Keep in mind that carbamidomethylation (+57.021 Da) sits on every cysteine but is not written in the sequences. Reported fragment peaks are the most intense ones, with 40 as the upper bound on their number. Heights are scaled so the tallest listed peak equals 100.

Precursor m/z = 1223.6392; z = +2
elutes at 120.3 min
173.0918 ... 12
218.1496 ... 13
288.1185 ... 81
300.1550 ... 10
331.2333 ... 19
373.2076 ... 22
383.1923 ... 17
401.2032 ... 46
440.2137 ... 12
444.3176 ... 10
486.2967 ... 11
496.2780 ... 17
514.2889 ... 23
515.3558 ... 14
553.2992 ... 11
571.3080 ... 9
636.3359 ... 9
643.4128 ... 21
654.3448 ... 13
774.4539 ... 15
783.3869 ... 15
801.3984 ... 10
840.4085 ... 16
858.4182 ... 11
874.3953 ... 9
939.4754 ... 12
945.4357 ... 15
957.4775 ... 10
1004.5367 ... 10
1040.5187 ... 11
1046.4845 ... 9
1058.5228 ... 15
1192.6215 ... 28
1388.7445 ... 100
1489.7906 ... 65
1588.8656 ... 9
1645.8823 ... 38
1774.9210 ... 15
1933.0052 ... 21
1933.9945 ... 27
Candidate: TADLLGTEGVTPVSTTEMGAAILAK [confident]
Mods: none
Error: -1.4 ppm
Backbone bonds with an ion: 18 of 24
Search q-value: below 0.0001
Source protein: 3-isopropylmalate dehydrogenase (leuB, Q5LWZ5)
Position in protein: 338-362
Matched peaks:
218.1496  y2
331.2333  y3
444.3176  y4
515.3558  y5
643.4128  y7
774.4539  y8
1004.5367  y10
1192.6215  y12
1388.7445  y14
1489.7906  y15
1588.8656  y16
1645.8823  y17
1774.9210  y18
1933.0052  y20
173.0918  b2
288.1185  b3
401.2032  b4
514.2889  b5
571.3080  b6
801.3984  b8
858.4182  b9
383.1923  b4-H2O
496.2780  b5-H2O
553.2992  b6-H2O
654.3448  b7-H2O
783.3869  b8-H2O
840.4085  b9-H2O
939.4754  b10-H2O
1040.5187  b11-H2O
373.2076  a4
300.1550  int ADL
1933.9945  y20 M+1

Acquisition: Species in the dataset: Alteromonas macleodii and Ruegeria pomeroyi DSS-3. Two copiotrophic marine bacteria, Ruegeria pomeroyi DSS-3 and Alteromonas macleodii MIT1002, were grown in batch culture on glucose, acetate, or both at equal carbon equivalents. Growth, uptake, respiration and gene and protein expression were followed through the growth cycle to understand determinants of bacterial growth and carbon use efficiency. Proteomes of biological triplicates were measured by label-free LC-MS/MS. Sample conditions: strain: DSS-3; material: cells; medium: acetate. Digestion enzyme: trypsin. Instrument used: Orbitrap Fusion.